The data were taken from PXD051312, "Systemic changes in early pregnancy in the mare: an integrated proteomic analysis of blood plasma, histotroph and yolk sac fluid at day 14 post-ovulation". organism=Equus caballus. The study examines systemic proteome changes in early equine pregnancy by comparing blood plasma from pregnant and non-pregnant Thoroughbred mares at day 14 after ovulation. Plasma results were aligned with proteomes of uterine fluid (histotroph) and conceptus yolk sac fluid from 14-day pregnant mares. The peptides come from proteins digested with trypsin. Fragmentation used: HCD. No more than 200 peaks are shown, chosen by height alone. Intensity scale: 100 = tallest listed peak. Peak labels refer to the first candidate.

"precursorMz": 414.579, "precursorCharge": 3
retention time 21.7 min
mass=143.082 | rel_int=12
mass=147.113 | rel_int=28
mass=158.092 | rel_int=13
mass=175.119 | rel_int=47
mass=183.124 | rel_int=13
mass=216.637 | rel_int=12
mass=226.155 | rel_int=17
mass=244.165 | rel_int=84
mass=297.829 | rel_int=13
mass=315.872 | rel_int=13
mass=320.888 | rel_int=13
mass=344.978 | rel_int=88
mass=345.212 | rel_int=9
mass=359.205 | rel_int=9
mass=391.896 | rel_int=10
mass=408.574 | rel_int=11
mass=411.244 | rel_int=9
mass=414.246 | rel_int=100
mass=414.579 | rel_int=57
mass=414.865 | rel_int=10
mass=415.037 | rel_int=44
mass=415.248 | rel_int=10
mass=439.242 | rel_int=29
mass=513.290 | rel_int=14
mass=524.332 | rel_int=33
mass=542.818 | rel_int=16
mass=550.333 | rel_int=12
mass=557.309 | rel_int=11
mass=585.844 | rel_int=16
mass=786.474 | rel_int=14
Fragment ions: 147.11 [y1] | 244.17 [y2] | 345.21 [y3] | 786.47 [y7] | 550.33 [y10 2+] | 585.84 [y11 2+] | 143.08 [b2] | 226.16 [y2-H2O] | 408.57 [parent-H2O 3+] | 414.58 [parent 3+]
Candidate: AANAKKDVVTPK (prob. 99%)
Chemical formula: C54H96N16O17
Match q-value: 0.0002
Protein: C-type lectin domain family 3 member B (CLEC3B, A0A3Q2GT53)
Protein's organism: Equus caballus
Observed mass: 1240.715 Da